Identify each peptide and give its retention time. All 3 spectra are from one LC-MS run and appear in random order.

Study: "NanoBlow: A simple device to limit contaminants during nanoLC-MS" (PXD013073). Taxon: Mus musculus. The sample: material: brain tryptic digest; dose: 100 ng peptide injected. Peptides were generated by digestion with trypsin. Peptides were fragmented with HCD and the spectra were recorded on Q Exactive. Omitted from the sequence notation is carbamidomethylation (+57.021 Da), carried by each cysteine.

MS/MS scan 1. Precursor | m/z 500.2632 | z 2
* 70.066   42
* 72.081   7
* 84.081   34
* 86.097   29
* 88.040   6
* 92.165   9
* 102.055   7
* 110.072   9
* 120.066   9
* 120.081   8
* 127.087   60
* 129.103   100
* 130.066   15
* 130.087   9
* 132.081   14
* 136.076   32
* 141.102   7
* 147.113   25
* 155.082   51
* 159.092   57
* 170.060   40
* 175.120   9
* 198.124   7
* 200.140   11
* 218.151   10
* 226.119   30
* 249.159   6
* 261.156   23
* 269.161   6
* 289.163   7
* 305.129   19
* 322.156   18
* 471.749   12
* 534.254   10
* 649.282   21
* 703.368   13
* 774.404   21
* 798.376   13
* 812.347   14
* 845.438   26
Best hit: GPAAENLEAK (99%)
What each peak is:
* 70.066   42 "imm. P"
* 72.081   7 "?"
* 84.081   34 "imm. K-NH3"
* 86.097   29 "imm. L/I"
* 88.040   6 "?"
* 92.165   9 "?"
* 102.055   7 "imm. E"
* 110.072   9 "?"
* 120.066   9 "?"
* 120.081   8 "?"
* 127.087   60 "a2"
* 129.103   100 "y1-H2O"
* 130.066   15 "?"
* 130.087   9 "y1-NH3"
* 132.081   14 "?"
* 136.076   32 "?"
* 141.102   7 "?"
* 147.113   25 "y1"
* 155.082   51 "b2"
* 159.092   57 "?"
* 170.060   40 "?"
* 175.120   9 "?"
* 198.124   7 "a3"
* 200.140   11 "y2-H2O"
* 218.151   10 "y2"
* 226.119   30 "b3"
* 249.159   6 "?"
* 261.156   23 "?"
* 269.161   6 "?"
* 289.163   7 "?"
* 305.129   19 "?"
* 322.156   18 "?"
* 471.749   12 "y9 2+"
* 534.254   10 "?"
* 649.282   21 "?"
* 703.368   13 "y6"
* 774.404   21 "y7"
* 798.376   13 "?"
* 812.347   14 "?"
* 845.438   26 "y8"
RT: 20.3 min

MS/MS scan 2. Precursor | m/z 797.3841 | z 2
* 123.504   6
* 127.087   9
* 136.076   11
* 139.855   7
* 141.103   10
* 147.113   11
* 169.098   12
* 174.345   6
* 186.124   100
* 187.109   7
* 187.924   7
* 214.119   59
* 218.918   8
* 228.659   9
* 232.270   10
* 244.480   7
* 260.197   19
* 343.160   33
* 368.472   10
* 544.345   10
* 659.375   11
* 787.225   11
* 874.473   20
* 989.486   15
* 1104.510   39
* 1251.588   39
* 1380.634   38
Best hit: NVEFDDSQDNAVLK (99%)
What each peak is:
* 123.504   6 "?"
* 127.087   9 "?"
* 136.076   11 "?"
* 139.855   7 "?"
* 141.103   10 "?"
* 147.113   11 "y1"
* 169.098   12 "?"
* 174.345   6 "?"
* 186.124   100 "a2"
* 187.109   7 "?"
* 187.924   7 "?"
* 214.119   59 "b2"
* 218.918   8 "?"
* 228.659   9 "?"
* 232.270   10 "?"
* 244.480   7 "?"
* 260.197   19 "y2"
* 343.160   33 "b3"
* 368.472   10 "?"
* 544.345   10 "y5"
* 659.375   11 "y6"
* 787.225   11 "?"
* 874.473   20 "y8"
* 989.486   15 "y9"
* 1104.510   39 "y10"
* 1251.588   39 "y11"
* 1380.634   38 "y12"
RT: 49.7 min

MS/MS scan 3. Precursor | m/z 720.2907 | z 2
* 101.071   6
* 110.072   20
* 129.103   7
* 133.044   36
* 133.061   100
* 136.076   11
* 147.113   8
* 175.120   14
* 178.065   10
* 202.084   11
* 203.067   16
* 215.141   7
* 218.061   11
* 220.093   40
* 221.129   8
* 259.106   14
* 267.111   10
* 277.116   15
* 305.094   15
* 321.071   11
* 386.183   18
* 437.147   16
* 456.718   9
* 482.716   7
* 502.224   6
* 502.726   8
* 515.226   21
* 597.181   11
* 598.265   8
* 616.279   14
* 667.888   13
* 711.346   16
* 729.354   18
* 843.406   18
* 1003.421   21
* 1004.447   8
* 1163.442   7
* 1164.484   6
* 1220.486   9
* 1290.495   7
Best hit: TFHETLNCCGSN (99%)
What each peak is:
* 101.071   6 "?"
* 110.072   20 "imm. H"
* 129.103   7 "?"
* 133.044   36 "imm. C(cam)"
* 133.061   100 "y1"
* 136.076   11 "?"
* 147.113   8 "?"
* 175.120   14 "?"
* 178.065   10 "?"
* 202.084   11 "y2-H2O"
* 203.067   16 "y2-NH3"
* 215.141   7 "internal-TL"
* 218.061   11 "internal-CG"
* 220.093   40 "y2"
* 221.129   8 "a2"
* 259.106   14 "y3-H2O"
* 267.111   10 "internal-HE"
* 277.116   15 "y3"
* 305.094   15 "internal-CGS"
* 321.071   11 "internal-CC"
* 386.183   18 "b3"
* 437.147   16 "y4"
* 456.718   9 "?"
* 482.716   7 "?"
* 502.224   6 "b8 2+"
* 502.726   8 "b8 2+ isotope"
* 515.226   21 "b4"
* 597.181   11 "y5"
* 598.265   8 "b5-H2O"
* 616.279   14 "b5"
* 667.888   13 "?"
* 711.346   16 "b6-H2O"
* 729.354   18 "b6"
* 843.406   18 "b7"
* 1003.421   21 "b8"
* 1004.447   8 "?"
* 1163.442   7 "b9"
* 1164.484   6 "?"
* 1220.486   9 "b10"
* 1290.495   7 "b11-NH3"
RT: 29.1 min